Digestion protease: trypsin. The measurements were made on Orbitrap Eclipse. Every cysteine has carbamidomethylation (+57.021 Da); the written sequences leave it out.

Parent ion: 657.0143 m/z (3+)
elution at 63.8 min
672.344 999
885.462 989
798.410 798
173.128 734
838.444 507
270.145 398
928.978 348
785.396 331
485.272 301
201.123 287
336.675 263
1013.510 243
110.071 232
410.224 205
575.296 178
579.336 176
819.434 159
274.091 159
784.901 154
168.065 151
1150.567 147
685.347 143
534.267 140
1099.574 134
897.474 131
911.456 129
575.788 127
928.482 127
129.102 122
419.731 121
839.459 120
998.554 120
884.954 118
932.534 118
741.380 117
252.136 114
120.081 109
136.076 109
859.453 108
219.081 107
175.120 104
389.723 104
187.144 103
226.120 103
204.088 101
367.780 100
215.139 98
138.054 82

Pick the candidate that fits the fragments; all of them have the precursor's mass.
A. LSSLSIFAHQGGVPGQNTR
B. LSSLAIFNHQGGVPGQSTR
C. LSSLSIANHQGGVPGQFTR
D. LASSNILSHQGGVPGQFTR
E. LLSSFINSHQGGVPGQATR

A, peptide LSSLSIFAHQGGVPGQNTR.

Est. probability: 99%
Annotation:
- 175.120: y(1)
- 575.296: y(5)
- 672.344: y(6)
- 336.675: y(6)++
- 885.462: y(9)
- 1013.510: y(10)
- 1150.567: y(11)
- 575.788: y(11)++
- 741.380: y(14)++
- 784.901: y(15)++
- 884.954: y(17)++
- 928.482: y(18)++
- 201.123: b(2)
- 270.145: b(3)-H2O
- 838.444: b(17)-H2O++
- 173.128: a(2)
- 110.071: immonium H
- 120.081: immonium F